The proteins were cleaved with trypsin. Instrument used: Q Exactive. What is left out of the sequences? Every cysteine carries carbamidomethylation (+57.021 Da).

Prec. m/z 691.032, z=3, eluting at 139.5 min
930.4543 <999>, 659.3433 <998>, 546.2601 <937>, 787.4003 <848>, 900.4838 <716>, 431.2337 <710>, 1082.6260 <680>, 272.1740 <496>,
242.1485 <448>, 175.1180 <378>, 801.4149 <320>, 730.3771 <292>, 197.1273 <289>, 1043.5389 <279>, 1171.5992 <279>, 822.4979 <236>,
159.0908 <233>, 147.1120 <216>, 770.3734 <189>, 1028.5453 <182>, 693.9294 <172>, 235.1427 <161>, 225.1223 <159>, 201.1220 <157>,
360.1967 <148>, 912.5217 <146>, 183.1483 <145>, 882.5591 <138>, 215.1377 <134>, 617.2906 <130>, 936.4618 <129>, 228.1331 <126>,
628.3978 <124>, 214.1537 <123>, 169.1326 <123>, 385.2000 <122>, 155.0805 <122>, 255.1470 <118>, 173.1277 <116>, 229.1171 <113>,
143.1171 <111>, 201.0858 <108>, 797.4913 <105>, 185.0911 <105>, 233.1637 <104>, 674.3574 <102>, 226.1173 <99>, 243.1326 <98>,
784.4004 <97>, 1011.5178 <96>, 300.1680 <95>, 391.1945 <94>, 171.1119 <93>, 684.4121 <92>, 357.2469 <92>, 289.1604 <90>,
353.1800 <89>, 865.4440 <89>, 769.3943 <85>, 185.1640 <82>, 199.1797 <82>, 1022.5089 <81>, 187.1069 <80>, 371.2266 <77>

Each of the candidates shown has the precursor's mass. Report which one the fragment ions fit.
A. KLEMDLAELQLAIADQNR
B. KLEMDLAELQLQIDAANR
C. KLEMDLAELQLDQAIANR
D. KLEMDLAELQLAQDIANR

B
Matching the b and y ions to the spectrum gives 12 for A, 16 for B, 13 for C and 13 for D.

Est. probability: 99%
Fragment ions: {"b8": 930.4543, "y6": 659.3433, "y5": 546.2601, "y7": 787.4003, "y8": 900.4838, "y4": 431.2337, "int. LQ": 242.1485, "y1": 175.1180, "b7": 801.4149, "b6": 730.3771, "b9": 1043.5389, "b10": 1171.5992, "y7-NH3": 770.3734, "y9": 1028.5453, "int. LE-H2O": 225.1223, "int. DL-CO": 201.1220, "y3": 360.1967, "int. LE-CO": 215.1377, "b5": 617.2906, "int. LQ-CO": 214.1537, "y7-H2O++": 385.2000, "int. DL": 229.1171, "int. AE": 201.0858, "int. LE": 243.1326, "y9-NH3": 1011.5178, "y2": 289.1604, "y7-H2O": 769.3943, "b3": 371.2266}